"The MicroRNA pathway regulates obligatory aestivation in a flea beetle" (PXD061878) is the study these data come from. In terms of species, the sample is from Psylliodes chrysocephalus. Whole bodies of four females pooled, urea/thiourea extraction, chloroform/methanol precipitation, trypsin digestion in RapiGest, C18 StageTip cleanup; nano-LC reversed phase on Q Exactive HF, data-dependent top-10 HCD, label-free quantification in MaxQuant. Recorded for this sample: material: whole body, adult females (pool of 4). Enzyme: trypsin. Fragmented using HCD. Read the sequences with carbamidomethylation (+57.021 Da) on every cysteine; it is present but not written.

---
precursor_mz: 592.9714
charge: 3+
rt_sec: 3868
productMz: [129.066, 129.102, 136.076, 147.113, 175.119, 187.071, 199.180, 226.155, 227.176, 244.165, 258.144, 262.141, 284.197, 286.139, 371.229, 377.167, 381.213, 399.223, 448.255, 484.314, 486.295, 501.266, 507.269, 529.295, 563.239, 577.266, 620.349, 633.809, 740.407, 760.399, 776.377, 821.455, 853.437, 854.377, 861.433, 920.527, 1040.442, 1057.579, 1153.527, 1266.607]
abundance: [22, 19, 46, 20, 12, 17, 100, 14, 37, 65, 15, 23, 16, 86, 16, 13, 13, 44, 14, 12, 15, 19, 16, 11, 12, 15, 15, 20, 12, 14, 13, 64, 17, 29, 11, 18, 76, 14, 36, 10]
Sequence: AGEDFSIHVPYIGFPK
How sure: 99%
Chemical formula: C85H121N19O23; Calculated monoisotopic mass: 1775.8883 Da; Precursor mass error: +2.3 ppm; Intensity explained: 35%; Protein's organism: Psylliodes chrysocephalus; Observed mass: 1775.892 Da
Peak assignments:
- b2, 129.066
- y1-H2O, 129.102
- Y immonium, 136.076
- y1, 147.113
- y2-H2O, 226.155
- y2, 244.165
- y4, 448.255
- y13 3+, 507.269
- y9 2+, 529.295
- y11-H2O 2+, 620.349
- y13 2+, 760.399
- y7, 821.455
- y15 2+, 853.437
- y8, 920.527
- y9, 1057.579